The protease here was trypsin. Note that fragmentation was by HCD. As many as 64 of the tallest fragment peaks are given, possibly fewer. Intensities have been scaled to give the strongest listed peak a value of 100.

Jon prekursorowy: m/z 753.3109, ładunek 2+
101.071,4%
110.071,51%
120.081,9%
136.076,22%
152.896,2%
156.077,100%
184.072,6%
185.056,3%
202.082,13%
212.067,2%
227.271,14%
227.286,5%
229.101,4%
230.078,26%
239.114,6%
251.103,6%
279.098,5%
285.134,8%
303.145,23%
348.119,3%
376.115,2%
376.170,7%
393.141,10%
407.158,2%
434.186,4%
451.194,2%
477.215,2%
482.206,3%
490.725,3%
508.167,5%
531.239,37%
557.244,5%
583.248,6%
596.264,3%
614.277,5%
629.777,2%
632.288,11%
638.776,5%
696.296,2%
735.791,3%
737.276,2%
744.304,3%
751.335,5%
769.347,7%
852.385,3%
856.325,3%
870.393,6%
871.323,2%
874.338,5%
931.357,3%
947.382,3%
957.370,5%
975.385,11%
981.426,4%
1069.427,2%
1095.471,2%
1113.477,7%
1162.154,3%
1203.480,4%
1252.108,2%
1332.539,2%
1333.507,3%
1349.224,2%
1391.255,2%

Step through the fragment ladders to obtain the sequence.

The precursor at m/z 753.3109 with charge 2+ has a neutral mass of 1504.607 Da.

y series from the C-terminal end, starting value H2O + H+ (19.018):
y1 156.077: +137.059 = H
y2 303.145: +147.068 = F
y3 434.186: +131.041 = M
y4 531.239: +97.053 = P
y5 632.288: +101.049 = T
y6 769.347: +137.059 = H
y7 870.393: +101.046 = T
y9 1113.477: +243.084 = perhaps D + Q, or E + N, or G + W (order unknown)
The last y ion falls 392.14 short of MH+, which corresponds to unidentified residues

b ladder from the N-terminus, baseline proton = 1.007:
b2 230.078: +229.071 = perhaps D + N (order unknown)
b3 393.141: +163.063 = Y
b4 508.167: +115.026 = D
b6 737.276: +229.109 = perhaps Q + T (order unknown)
b7 874.338: +137.062 = H
b8 975.385: +101.047 = T
b10 1203.480: +228.095 = perhaps D + L/I, or E + V, or M + P, or N + N (order unknown)
Subtract the last b ion from the whole peptide (MH+, less water): 284.12 = perhaps F + H (order unknown)

Given the precursor mass, the b ion at 508.167 and the y ion at 870.393 break bonds that are 128.06 apart: Q

Putting the steps together: [gap 229.071]YDQTHTPMFH. This is not a full sequence.

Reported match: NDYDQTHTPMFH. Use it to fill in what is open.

Gap 229.071 -> ND (229.070)
Whole peptide: calculated 1504.604 Da, measured 1504.607.

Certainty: 0.99
Labelled peaks: y1 156.077, imm. H 110.071, y4 531.239, b2 230.078, y2 303.145, imm. Y 136.076, a2 202.082, y5 632.288, b8 975.385, b3 393.141, imm. F 120.081, y2-H2O 285.134, y6 769.347, y6-H2O++ 376.170, y9 1113.477, y7 870.393, internal DY-CO 251.103, internal TH 239.114, b4 508.167, b7 874.338, y6-H2O 751.335, y10++ 638.776, b8-H2O 957.370, y9++ 557.244, internal DY 279.098, y5-H2O 614.277, internal PM 229.101, imm. Q 101.071, y8-NH3 981.426, b10 1203.480, y3 434.186, b7-H2O 856.325, prec-H2O++ 744.304, y7-H2O 852.385, y8-H2O++ 490.725, a8 947.382, b11-NH3 1333.507, internal YDQ 407.158, b11-H2O 1332.539, b2-H2O 212.067, internal TPMF 477.215, b6 737.276, b3-NH3 376.115, y11++ 696.296, y9-H2O 1095.471